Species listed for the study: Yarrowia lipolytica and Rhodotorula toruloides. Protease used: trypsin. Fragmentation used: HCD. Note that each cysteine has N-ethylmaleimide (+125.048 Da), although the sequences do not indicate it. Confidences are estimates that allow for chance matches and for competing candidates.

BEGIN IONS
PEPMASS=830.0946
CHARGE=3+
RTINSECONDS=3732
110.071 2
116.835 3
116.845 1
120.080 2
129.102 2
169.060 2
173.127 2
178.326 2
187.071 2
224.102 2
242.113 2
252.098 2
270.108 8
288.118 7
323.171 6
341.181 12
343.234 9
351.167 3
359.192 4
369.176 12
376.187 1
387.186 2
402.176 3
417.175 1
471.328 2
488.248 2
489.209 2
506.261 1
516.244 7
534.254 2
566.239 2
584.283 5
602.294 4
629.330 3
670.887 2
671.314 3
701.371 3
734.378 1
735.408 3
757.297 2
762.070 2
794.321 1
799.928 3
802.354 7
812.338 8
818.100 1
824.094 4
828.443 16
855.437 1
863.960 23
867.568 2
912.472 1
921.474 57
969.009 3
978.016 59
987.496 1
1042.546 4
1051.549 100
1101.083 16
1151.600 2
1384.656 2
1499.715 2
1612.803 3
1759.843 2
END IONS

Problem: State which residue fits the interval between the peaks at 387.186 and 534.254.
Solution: The separation is 147.068, consistent with phenylalanine (F) at residue mass 147.068.

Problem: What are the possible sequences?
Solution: EGTVFLDAGEEGMREPISVKPVK
Posterior probability: 99%
Runners-up: none found

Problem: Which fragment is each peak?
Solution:
  120.080 imm. F
  129.102 y1-H2O
  169.060 b2-H2O
  187.071 b2
  270.108 b3-H2O
  288.118 b3
  343.234 y3
  359.192 a4
  369.176 b4-H2O
  376.187 FLD internal
  387.186 b4
  471.328 y4
  506.261 a5
  516.244 b5-H2O
  534.254 b5
  629.330 b6-H2O
  670.887 y12^2+
  735.408 y13^2+
  799.928 y14^2+
  802.354 b15-H2O^2+
  824.094 prec-H2O^3+
  828.443 y15^2+
  863.960 y16^2+
  867.568 y8
  912.472 y17-H2O^2+
  921.474 y17^2+
  969.009 y18-H2O^2+
  978.016 y18^2+
  1042.546 y19-H2O^2+
  1051.549 y19^2+
  1101.083 y20^2+
  1151.600 y21^2+

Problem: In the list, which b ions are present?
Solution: b2, b3, b4 and b5.

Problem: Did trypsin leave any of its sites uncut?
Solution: Yes, 1; the enzyme did not cut after R14.

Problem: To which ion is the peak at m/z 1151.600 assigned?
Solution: m/z 1151.600: y21^2+, the last 21 residues (TVFLDAGEEGMREPISVKPVK), charge 2+.

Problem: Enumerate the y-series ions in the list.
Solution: y3, y4, y8, y12, y13, y14, y15, y16, y17, y18, y19, y20 and y21.